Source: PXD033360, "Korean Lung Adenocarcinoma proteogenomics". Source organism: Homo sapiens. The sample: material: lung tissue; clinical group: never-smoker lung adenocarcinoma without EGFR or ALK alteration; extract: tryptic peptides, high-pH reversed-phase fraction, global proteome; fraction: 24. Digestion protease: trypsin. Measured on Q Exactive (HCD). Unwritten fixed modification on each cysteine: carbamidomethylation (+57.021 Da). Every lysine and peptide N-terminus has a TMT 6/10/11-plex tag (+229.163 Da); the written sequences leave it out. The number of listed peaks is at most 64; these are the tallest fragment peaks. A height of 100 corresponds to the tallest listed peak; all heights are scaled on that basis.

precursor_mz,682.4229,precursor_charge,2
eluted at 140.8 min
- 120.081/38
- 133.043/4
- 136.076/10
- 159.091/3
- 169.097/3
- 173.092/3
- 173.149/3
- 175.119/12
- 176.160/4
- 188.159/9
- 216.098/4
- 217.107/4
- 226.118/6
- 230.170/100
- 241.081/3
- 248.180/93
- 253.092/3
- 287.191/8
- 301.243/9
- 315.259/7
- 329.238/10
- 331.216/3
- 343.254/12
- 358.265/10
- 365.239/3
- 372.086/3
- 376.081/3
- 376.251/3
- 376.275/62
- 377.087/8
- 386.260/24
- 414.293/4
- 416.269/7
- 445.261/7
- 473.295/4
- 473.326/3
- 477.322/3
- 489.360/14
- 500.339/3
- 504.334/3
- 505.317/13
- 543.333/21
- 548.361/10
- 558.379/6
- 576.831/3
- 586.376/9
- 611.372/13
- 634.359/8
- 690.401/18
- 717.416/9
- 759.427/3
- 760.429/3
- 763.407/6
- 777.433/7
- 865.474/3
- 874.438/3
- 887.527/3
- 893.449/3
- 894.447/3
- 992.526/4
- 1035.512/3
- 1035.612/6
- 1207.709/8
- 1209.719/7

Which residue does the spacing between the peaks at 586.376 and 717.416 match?
They sit 131.040 apart, and that matches methionine (M) (residue mass 131.040).

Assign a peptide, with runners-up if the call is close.
VSGLMVATK (99%)

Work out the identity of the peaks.
- y1, 376.28
- y2, 477.32
- y3, 548.36
- y8, 1035.61
- b1, 329.24
- b2, 416.27
- b3, 473.30
- b4, 586.38
- b5, 717.42
- b7, 887.53
- y1-H2O, 358.27
- a1, 301.24
- a4, 558.38
- tag ion, 230.17